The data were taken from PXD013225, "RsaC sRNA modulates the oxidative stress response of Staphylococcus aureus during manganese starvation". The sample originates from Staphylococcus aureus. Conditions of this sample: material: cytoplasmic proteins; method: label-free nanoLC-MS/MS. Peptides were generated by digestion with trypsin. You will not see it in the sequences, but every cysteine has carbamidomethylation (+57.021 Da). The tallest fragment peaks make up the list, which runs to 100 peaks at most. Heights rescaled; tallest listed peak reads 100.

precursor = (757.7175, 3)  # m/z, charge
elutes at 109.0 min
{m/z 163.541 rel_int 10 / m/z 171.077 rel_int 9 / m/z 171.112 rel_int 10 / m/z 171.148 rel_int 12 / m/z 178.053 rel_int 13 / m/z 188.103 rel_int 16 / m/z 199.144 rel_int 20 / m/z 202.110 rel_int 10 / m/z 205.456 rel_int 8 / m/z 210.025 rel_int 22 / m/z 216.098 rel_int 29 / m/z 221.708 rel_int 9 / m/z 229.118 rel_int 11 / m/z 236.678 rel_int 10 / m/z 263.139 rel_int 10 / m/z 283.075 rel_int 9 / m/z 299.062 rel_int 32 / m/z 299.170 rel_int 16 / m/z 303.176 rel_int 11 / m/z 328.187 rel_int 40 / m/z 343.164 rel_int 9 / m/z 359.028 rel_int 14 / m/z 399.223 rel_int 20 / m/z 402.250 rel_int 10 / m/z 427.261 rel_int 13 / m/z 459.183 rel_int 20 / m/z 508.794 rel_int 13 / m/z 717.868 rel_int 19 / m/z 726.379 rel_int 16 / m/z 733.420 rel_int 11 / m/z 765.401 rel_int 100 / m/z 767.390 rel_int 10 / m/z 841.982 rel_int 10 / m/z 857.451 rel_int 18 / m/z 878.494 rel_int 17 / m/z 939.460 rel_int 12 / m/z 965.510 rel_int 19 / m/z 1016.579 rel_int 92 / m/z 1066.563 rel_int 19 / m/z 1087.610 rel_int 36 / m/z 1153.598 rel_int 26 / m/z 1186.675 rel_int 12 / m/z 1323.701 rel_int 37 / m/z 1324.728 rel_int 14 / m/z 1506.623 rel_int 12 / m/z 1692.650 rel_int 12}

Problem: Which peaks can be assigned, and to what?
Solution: 171.112 is GL internal, 188.103 is a2, 216.098 is b2, 229.118 is EV internal, 263.139 is VY internal, 299.170 is QGL internal, 303.176 is y2, 343.164 is NEV internal, 399.223 is TSLP internal, 402.250 is y3, 459.183 is b4, 717.868 is y13-NH3++, 726.379 is y13++, 765.401 is y6, 857.451 is y15++, 878.494 is y7, 965.510 is y8, 1066.563 is y9, 1153.598 is y10, 1323.701 is y12

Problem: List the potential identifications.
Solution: NTNEVYVQGLSTSLPEHVQR (confident)